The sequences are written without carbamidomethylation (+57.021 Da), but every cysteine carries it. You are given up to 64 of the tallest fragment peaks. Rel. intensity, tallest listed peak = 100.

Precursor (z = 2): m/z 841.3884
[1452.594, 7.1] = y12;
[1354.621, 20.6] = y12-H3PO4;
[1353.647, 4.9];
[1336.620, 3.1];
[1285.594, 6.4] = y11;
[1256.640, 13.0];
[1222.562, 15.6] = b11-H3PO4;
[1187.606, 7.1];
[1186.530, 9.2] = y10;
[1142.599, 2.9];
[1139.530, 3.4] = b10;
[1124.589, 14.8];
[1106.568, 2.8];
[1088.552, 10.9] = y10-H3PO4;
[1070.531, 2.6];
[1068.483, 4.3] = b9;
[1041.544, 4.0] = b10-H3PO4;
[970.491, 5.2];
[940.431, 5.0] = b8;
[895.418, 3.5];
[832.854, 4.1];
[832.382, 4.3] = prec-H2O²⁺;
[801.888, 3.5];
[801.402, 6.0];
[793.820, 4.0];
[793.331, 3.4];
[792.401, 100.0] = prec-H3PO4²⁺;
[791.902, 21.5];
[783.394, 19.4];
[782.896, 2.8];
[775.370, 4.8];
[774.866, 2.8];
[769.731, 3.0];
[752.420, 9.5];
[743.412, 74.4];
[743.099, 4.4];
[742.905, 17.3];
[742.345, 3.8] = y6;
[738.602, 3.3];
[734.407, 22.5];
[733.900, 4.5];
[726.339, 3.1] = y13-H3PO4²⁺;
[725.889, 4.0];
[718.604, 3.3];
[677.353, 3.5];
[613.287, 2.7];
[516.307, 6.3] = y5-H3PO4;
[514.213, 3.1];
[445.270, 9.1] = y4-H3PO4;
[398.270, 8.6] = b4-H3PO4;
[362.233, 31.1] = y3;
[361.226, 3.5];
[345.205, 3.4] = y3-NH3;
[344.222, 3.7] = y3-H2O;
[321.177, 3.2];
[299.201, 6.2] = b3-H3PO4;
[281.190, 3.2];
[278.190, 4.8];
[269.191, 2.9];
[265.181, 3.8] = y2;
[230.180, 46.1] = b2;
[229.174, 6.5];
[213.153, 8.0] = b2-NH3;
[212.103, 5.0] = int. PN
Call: K[Label:2H(4)]PS[Phospho]VSEEVQAT[Phospho]PNK[Label:2H(4)]
Probability: 98%
Other possibilities: nothing close
Elemental formula: C64H102[2H]8N18O30P2 | Calculated mass: 1680.7613 Da | Intensity explained: 51% | Cleavages seen: 8 of 13 | Protein: G patch domain-containing protein 8 (GPATCH8, Q9UKJ3) | Measured neutral mass: 1680.762 Da | Stretches of unproven order: K1-P2, S5-V8, N13-K14

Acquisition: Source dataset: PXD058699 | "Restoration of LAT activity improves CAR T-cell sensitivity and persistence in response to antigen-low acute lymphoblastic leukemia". Origin (species): Homo sapiens. Sample details: strain: Jurkat (CD22BBz CAR clone) co-incubated with NALM6; material: cells; time: 15 min co-incubation; extract: phosphopeptides (TiO2 and Fe-NTA enrichment); fraction: high pH fraction 5. The proteins underwent trypsin digestion. The measurements used Q Exactive HF-X as the mass spectrometer and HCD for fragmentation.